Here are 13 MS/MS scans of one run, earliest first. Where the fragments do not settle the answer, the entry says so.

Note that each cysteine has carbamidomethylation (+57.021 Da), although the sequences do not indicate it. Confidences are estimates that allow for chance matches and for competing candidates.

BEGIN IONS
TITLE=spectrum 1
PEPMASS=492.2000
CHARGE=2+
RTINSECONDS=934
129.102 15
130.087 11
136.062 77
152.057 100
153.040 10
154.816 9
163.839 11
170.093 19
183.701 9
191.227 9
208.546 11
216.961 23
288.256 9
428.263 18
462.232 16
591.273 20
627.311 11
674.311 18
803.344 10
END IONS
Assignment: NMM[Oxidation]EEASR
Conf.: favoured, 75%
Other contenders: NM[Oxidation]MEEASR [outside chance, 15%]
Protein: Glyoxalase (elbB, B4EXM9); Protein positions: 62-69
Matched peaks, assuming the first: 591.273 y5, 674.311 y6-CH4SO, 462.232 y4

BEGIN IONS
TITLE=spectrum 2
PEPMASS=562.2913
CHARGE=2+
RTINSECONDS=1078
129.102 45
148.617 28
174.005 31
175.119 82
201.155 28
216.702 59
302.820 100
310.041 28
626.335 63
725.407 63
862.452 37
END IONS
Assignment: FNHVSNHIR
Conf.: secure, 99%
Calculated monoisotopic mass: 1122.5683 Da; Precursor error: -0.2 ppm; Explained intensity: 44%; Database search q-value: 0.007; Protein: Lipid A export ATP-binding/permease protein (msbA, B4ET30); Protein positions: 229-237
Matched peaks: 175.119 y1, 626.335 y5, 725.407 y6, 862.452 y7

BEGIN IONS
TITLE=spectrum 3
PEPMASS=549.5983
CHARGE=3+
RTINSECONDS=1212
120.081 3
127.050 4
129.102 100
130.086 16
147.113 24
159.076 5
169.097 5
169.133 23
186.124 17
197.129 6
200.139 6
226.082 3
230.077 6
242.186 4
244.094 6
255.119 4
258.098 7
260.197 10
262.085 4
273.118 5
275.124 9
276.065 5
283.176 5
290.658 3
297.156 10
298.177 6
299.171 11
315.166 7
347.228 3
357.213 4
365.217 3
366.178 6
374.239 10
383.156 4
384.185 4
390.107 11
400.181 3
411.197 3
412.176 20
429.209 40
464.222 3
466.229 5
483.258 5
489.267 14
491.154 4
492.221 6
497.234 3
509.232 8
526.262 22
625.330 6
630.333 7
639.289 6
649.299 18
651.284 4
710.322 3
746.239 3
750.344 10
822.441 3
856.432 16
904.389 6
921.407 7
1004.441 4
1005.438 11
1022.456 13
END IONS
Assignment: GKENPVTGNTCDNIK
Conf.: secure, 99%
Calculated monoisotopic mass: 1645.7730 Da; Precursor error: +0.1 ppm; Explained intensity: 74%; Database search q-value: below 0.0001; Protein: Outer membrane protein A (ompA, B4EVD6); Protein positions: 317-331
Matched peaks: 129.102 y1-H2O, 429.209 b4, 147.113 y1, 169.133 int(PV-CO), 526.262 b5, 649.299 y5, 186.124 b2, 130.086 y1-NH3, 489.267 y4, 1022.456 y9, 390.107 int(CDN), 1005.438 y9-NH3, 374.239 y3, 297.156 b3-H2O, 750.344 y6, 260.197 y2, 509.232 b5-NH3, 921.407 y8, 315.166 b3, 904.389 y8-NH3, 197.129 int(PV), 298.177 int(PVT), 230.077 int(DN), 625.330 b6, 244.094 int(EN), 273.118 int(TGN), 169.097 b2-NH3, 276.065 int(CD), 159.076 int(TG), 491.154 int(NTCD), 262.085 int(TC), 242.186 y2-H2O, 357.213 y3-NH3, 1004.441 y9-H2O, 255.119 b5-NH3(2+), 226.082 int(EN-H2O), 411.197 b4-H2O

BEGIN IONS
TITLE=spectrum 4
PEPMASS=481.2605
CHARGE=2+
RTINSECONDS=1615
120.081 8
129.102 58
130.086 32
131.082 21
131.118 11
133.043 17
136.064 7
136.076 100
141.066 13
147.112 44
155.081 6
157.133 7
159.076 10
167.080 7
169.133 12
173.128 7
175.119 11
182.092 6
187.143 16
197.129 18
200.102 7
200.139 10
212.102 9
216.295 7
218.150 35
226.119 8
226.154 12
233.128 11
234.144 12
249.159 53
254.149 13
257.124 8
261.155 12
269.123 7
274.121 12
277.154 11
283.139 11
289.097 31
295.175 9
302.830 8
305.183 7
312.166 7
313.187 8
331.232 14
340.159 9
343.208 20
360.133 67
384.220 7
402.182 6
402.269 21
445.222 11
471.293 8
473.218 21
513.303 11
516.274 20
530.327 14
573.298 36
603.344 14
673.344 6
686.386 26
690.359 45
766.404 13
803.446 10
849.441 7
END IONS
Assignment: GTLCQALAK
Conf.: secure, 99%
Calculated monoisotopic mass: 960.5063 Da; Precursor error: +0.2 ppm; Explained intensity: 43%; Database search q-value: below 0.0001; Protein: Cytidylate kinase (cmk, B4ET26); Protein positions: 19-27
Matched peaks: 360.133 int(CQA), 129.102 y1-H2O, 690.359 y6, 147.112 y1, 218.150 y2, 130.086 y1-NH3, 402.269 y4, 473.218 int(LCQA), 131.082 a2, 133.043 Imm-C(cam), 331.232 y3, 530.327 y5, 254.149 b3-H2O, 141.066 b2-H2O, 513.303 y5-NH3, 200.139 y2-H2O, 803.446 y7, 159.076 b2, 313.187 int(QAL), 384.220 int(QALA), 402.182 int(LCQ)

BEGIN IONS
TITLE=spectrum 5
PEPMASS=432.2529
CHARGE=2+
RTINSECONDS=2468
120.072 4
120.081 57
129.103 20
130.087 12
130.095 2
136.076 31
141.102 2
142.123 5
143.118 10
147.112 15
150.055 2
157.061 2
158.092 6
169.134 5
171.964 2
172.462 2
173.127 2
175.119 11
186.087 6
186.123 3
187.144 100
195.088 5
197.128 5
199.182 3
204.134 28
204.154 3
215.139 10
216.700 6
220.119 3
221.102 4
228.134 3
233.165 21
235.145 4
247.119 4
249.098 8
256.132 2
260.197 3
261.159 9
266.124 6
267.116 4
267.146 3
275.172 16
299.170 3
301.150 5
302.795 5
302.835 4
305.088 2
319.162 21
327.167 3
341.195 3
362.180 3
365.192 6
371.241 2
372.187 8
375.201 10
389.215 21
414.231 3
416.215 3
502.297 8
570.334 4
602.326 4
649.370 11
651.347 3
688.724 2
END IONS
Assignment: TLFINAGK
Conf.: secure, 99%
Calculated monoisotopic mass: 862.4913 Da; Precursor error: -0.0 ppm; Explained intensity: 63%; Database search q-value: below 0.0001; Protein: Dihydroxy-acid dehydratase (ilvD, B4F1U3); Protein positions: 230-237
Matched peaks: 187.144 a2, 120.081 Imm-F, 204.134 y2, 233.165 int(LF-CO), 389.215 y4, 129.103 y1-H2O, 275.172 y3, 147.112 y1, 130.087 y1-NH3, 649.370 y6, 375.201 int(FIN), 215.139 b2, 261.159 int(LF), 502.297 y5, 372.187 y4-NH3, 158.092 int(NA-CO), 186.087 int(NA), 197.128 b2-H2O, 228.134 int(IN), 186.123 y2-H2O, 299.170 int(INA)

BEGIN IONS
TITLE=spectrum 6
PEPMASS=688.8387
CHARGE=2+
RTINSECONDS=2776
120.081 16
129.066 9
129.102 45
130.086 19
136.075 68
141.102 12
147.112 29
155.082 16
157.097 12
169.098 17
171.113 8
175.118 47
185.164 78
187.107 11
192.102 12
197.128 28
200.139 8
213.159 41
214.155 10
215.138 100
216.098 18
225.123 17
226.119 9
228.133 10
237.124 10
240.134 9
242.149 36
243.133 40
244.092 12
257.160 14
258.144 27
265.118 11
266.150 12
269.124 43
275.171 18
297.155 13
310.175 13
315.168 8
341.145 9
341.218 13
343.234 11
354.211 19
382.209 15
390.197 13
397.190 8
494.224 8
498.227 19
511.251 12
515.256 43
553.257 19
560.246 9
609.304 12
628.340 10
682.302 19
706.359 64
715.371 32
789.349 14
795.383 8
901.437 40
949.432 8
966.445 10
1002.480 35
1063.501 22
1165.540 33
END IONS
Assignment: ELAPGNIEYDQK
Conf.: secure, 99%
Calculated monoisotopic mass: 1375.6620 Da; Precursor error: +0.6 ppm; Explained intensity: 39%; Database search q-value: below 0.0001; Protein: Plasmid-related protein (PMI2481, B4EWU8); Protein positions: 69-80
Matched peaks: 215.138 a2, 136.075 Imm-Y, 129.102 y1-H2O, 269.124 int(PGN), 243.133 b2, 147.112 y1, 258.144 y2-NH3, 1063.501 y9, 130.086 y1-NH3, 682.302 y5, 553.257 y4, 275.171 y2, 225.123 b2-H2O, 382.209 int(PGNI), 257.160 y2-H2O, 390.197 y3, 511.251 int(PGNIE), 966.445 y8, 226.119 int(APG), 795.383 y6
Probable second peptide in the scan: IVYTGESLPQDR (2+, m/z 689.35): 175.118 y1, 213.159 b2, 515.256 y4, 628.340 y5, 715.371 y6, 901.437 y8, 1002.480 y9, 1165.540 y10

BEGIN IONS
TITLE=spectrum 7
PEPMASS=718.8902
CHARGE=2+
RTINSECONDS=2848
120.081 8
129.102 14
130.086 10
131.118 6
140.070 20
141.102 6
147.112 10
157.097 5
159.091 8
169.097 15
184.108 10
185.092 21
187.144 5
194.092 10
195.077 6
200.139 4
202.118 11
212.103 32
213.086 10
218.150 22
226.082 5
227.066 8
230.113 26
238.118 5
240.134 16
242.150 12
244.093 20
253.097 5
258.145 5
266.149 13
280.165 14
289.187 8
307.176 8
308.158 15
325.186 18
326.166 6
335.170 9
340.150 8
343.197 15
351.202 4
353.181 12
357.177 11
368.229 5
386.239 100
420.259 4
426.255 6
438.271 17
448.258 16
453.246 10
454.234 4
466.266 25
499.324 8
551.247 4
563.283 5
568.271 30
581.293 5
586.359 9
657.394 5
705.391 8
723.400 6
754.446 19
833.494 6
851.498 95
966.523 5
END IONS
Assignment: QTLQDPPASLPAAK
Conf.: secure, 99%
Calculated monoisotopic mass: 1435.7671 Da; Precursor error: -0.9 ppm; Explained intensity: 71%; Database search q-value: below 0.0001; Protein: Outer membrane lipoprotein RcsF (rcsF, B4F247); Protein positions: 80-93
Matched peaks: 386.239 y4, 851.498 y9, 212.103 b2-H2O, 568.271 b5-H2O, 230.113 b2, 466.266 int(PPASL), 218.150 y2, 244.093 int(QD), 754.446 y8, 325.186 b3-H2O, 240.134 int(PAA), 169.097 int(PA), 343.197 b3, 129.102 y1-H2O, 266.149 int(PPA), 353.181 int(PPAS), 242.150 int(LQ), 357.177 int(LQD), 202.118 a2, 147.112 y1, 453.246 b4-H2O, 213.086 b2-NH3, 130.086 y1-NH3, 586.359 y6, 499.324 y5, 289.187 y3, 141.102 int(PA-CO), 833.494 y9-H2O, 426.255 y9(2+), 966.523 y10, 657.394 y7, 368.229 y4-H2O, 200.139 y2-H2O, 454.234 b4-NH3

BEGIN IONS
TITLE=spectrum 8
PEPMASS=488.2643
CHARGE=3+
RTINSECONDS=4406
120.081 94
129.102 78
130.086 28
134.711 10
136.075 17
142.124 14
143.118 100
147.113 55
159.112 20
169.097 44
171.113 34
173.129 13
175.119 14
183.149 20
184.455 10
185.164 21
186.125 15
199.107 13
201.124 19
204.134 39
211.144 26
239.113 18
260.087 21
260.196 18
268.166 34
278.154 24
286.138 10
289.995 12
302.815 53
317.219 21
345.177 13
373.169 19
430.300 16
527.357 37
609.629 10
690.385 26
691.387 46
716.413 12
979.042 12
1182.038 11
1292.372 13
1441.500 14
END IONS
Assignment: VATEFSETAPAVLK
Conf.: probable, 90%
Calculated monoisotopic mass: 1461.7715 Da; Precursor error: -0.3 ppm; Explained intensity: 44%; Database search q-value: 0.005; Protein: Phosphoglycerate kinase (pgk, B4EUH8); Protein positions: 259-272
Matched peaks: 143.118 a2, 120.081 Imm-F, 129.102 y1-H2O, 147.113 y1, 527.357 y5, 171.113 b2, 268.166 int(PAV), 130.086 y1-NH3, 260.196 y2, 430.300 y4

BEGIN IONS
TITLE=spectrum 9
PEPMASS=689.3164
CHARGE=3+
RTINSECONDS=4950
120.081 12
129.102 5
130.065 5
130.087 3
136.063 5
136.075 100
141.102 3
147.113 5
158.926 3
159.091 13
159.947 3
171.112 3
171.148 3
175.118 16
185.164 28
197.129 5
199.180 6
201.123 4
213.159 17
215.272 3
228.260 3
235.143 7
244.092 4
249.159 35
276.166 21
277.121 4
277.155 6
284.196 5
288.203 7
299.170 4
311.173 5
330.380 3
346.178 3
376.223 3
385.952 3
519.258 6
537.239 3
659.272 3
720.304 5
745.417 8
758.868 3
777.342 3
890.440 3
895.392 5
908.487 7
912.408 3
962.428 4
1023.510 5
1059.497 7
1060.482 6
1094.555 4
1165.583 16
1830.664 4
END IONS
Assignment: LYSADWDRPWQENETR
Conf.: probable, 90%
Calculated monoisotopic mass: 2064.9290 Da; Precursor error: -0.8 ppm; Explained intensity: 49%; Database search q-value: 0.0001; Protein: ATP-binding protein (PMI0144, B4EU82); Protein positions: 279-294
Matched peaks: 136.075 Imm-Y, 249.159 a2, 276.166 y2, 175.118 y1, 159.091 Imm-W, 1059.497 y8, 277.155 b2, 519.258 y4, 895.392 y14(2+), 962.428 y7, 244.092 int(EN), 346.178 b3-H2O

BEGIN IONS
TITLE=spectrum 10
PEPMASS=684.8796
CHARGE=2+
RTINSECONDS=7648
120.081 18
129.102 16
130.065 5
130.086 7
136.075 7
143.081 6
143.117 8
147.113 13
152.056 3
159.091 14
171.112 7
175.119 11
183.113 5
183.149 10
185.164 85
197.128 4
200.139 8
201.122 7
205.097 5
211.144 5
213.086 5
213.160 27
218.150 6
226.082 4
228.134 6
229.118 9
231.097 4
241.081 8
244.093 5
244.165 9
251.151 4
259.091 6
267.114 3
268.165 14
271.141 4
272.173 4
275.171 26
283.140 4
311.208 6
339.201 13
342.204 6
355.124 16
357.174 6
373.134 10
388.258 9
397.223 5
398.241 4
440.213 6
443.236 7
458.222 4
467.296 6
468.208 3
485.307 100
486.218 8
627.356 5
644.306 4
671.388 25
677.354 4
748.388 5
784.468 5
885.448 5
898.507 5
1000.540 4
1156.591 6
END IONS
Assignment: LVEENLWPLGAK
Conf.: secure, 99%
Calculated monoisotopic mass: 1367.7449 Da; Precursor error: -0.2 ppm; Explained intensity: 76%; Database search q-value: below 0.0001; Protein: Phosphoenolpyruvate carboxylase (ppc, B4F183); Protein positions: 785-796
Matched peaks: 485.307 y5, 185.164 a2, 213.160 b2, 275.171 y3, 671.388 y6, 355.124 int(EEN-H2O), 129.102 y1-H2O, 159.091 Imm-W, 268.165 int(PLG), 339.201 int(PLGA), 147.113 y1, 183.149 int(PL-CO), 373.134 int(EEN), 229.118 int(VE), 388.258 y4, 241.081 int(EE-H2O), 200.139 y2-H2O, 143.117 int(LG-CO), 486.218 int(EENL), 171.112 int(LG), 130.086 y1-NH3, 201.122 y2-NH3, 228.134 int(NL), 342.204 b3, 259.091 int(EE), 1156.591 y10, 218.150 y2, 357.174 int(ENL), 211.144 int(PL), 898.507 y8, 784.468 y7, 397.223 int(LWP), 244.093 int(EN), 226.082 int(EN-H2O), 231.097 int(EE-CO)

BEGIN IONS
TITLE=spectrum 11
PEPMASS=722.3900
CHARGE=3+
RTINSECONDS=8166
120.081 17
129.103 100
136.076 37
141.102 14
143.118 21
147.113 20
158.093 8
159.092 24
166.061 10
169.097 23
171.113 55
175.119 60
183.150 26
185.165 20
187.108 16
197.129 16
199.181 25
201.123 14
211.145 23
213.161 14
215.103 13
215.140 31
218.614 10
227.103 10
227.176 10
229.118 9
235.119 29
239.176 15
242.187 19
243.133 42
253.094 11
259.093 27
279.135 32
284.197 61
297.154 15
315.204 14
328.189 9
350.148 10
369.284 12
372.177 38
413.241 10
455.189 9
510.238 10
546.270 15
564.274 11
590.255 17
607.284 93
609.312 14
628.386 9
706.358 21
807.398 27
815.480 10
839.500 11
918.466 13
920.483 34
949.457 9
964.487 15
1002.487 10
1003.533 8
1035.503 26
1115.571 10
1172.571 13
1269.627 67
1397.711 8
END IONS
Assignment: LGLLEEIKPHDLTVPYGDR
Conf.: secure, 99%
Calculated monoisotopic mass: 2164.1528 Da; Precursor error: -2.1 ppm; Explained intensity: 43%; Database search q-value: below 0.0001; Protein: Valine--tRNA ligase (valS, B4F2M9); Protein positions: 362-380
Matched peaks: 607.284 y5, 1269.627 y11, 284.197 b3, 175.119 y1, 171.113 b2, 372.177 int(LEE), 136.076 Imm-Y, 920.483 y8, 807.398 y7, 1035.503 y9, 706.358 y6, 143.118 a2, 590.255 y5-NH3, 1172.571 y10, 564.274 int(PHDLT), 350.148 int(PHD), 413.241 int(GLLE), 158.093 y1-NH3, 1397.711 y12

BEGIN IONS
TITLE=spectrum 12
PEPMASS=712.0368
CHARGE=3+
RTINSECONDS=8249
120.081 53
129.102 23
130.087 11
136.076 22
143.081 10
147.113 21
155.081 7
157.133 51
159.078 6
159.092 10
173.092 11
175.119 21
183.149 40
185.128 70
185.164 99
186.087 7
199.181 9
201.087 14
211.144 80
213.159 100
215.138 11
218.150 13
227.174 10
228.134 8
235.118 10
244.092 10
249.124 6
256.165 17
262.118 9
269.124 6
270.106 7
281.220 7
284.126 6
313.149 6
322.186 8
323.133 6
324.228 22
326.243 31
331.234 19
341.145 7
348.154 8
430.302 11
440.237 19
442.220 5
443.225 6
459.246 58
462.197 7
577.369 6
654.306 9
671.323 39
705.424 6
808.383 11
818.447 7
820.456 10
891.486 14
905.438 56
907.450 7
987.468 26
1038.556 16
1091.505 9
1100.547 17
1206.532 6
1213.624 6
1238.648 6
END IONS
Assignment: VLLVQGTAFNWPHPDHFR
Conf.: secure, 99%
Calculated monoisotopic mass: 2133.0908 Da; Precursor error: -1.1 ppm; Explained intensity: 47%; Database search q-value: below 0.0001; Protein: Glutamate-pyruvate aminotransferase AlaA (PMI1765, B4EZD3); Protein positions: 361-378
Matched peaks: 213.159 b2, 185.164 a2, 459.246 y3, 905.438 y7, 120.081 Imm-F, 671.323 y5, 326.243 b3, 175.119 y1, 173.092 int(TA), 808.383 y6, 227.174 int(LL), 159.092 Imm-W, 235.118 int(PH), 654.306 y5-NH3, 262.118 int(FN), 199.181 int(LL-CO), 1091.505 y8, 228.134 int(VQ), 322.186 y2, 155.081 int(TA-H2O), 186.087 int(QG), 159.078 int(GT), 442.220 y3-NH3

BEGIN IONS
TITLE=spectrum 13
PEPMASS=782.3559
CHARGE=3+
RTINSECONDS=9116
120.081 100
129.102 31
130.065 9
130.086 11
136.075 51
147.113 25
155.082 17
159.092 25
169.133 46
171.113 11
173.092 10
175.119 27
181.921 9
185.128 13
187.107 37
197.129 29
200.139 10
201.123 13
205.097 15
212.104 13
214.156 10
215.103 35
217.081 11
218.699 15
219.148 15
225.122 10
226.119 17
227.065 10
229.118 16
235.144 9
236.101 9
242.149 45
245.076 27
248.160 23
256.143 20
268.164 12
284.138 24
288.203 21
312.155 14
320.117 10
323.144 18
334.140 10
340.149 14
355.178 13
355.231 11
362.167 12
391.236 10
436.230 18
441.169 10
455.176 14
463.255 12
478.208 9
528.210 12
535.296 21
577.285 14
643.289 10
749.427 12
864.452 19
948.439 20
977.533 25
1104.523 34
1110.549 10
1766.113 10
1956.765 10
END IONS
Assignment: EDIDVAPWPVADEEAMVDDTK
Conf.: probable, 90%
Calculated monoisotopic mass: 2344.0417 Da; Precursor error: +1.8 ppm; Explained intensity: 22%; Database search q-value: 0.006; Protein: Leucine--tRNA ligase (leuS, B4EV14); Protein positions: 780-800
Matched peaks: 1104.523 b10-H2O, 129.102 y1-H2O, 245.076 b2, 159.092 Imm-W, 147.113 y1, 248.160 y2, 455.176 b4-H2O, 340.149 b3-H2O, 577.285 y5, 130.086 y1-NH3, 217.081 a2, 227.065 b2-H2O, 173.092 y3-H2O(2+), 643.289 b6, 478.208 y4

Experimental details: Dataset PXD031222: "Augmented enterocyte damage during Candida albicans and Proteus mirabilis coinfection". Species listed for the study: Candida albicans and Proteus mirabilis HI4320. Sample conditions: strain: HI4320; medium: KBM cell culture medium; treatment: none (unconditioned medium); time: 5 h. The sample was digested using trypsin. Instrument of acquisition: Q Exactive HF.